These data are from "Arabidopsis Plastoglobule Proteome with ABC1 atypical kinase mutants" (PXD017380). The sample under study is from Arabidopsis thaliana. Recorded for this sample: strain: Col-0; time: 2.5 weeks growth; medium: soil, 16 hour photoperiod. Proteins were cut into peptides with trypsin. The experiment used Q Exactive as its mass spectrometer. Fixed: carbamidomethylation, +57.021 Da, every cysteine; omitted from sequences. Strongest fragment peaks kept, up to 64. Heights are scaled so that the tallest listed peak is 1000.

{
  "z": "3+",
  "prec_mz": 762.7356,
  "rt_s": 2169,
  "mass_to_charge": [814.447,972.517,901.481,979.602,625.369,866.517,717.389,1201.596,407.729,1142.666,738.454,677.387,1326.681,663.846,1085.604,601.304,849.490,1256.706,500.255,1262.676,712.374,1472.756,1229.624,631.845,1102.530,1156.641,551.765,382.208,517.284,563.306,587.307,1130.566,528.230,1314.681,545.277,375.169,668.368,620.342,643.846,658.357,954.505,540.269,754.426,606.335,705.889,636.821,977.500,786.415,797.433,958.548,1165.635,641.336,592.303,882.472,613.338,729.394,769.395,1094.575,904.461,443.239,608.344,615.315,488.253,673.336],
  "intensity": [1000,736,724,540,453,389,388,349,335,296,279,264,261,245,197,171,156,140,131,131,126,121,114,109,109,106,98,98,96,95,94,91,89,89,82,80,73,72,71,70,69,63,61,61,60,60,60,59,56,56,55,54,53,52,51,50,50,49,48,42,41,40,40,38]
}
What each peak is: {"y8^2": 407.729, "b5": 540.269, "b11-18^2": 592.303, "b11^2": 601.304, "y6": 620.342, "b6": 668.368, "y7": 717.389, "y8": 814.447, "y9": 901.481, "y10-18": 954.505, "y10": 972.517, "y11": 1085.604, "b10": 1130.566, "y12": 1156.641, "b11": 1201.596, "b12": 1314.681, "b14": 1472.756}
Candidates: {"VPDVEKPSFMAIASPPSLASSR": "90%"}
Modifications: none; Molecular formula: C101H164N26O32S; Monoisotopic mass: 2285.1726 Da; Precursor error: +5.4 ppm; Share of listed intensity explained: 45%; Bond coverage: 9 of 21; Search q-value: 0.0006; Measured neutral mass: 2285.185 Da